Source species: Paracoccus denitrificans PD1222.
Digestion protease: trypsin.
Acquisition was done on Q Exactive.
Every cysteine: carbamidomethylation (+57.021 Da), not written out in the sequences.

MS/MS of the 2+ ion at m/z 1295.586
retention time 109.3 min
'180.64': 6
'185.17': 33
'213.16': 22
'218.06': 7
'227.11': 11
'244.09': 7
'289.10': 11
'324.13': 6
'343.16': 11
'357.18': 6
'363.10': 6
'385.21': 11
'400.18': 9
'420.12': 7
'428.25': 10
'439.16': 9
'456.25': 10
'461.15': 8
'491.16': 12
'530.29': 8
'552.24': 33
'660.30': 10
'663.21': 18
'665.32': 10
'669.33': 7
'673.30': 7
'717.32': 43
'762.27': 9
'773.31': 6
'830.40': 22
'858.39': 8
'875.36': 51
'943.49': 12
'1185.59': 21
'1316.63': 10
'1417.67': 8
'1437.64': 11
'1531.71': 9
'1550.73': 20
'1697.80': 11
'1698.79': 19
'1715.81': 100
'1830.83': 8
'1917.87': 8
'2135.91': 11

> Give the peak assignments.
- 660.30: y5
- 717.32: y6 +G
- 830.40: y7 +L
- 943.49: y8 +L
- 1185.59: y10 +NQ
- 1316.63: y11 +M
- 1417.67: y12 +T
- 1531.71: y13 +N
- 1715.81: y15 +PS
- 1830.83: y16 +D
- 1917.87: y17 +S
- 213.16: b2 +IV
- 385.21: b4 +GD
- 456.25: b5 +A
- 673.30: b7 +GC
- 875.36: b9 +SD
- 1697.80: y15-H2O
- 1698.79: y15-NH3
- 185.17: a2
- 428.25: a5
- 218.06: internal-GC
- 244.09: internal-GDA
- 289.10: internal-AGC
- 324.13: internal-GHE
- 343.16: internal-VGDA
- 363.10: internal-CSD
- 400.18: internal-PSNT
- 439.16: internal-GHED

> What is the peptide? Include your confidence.
IVGDAGCSDPSNTMNQLLGHEDLF, probability 0.99

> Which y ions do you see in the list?
y5, y6, y7, y8, y10, y11, y12, y13, y15, y16 and y17.

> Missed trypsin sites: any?
Missed sites: 0.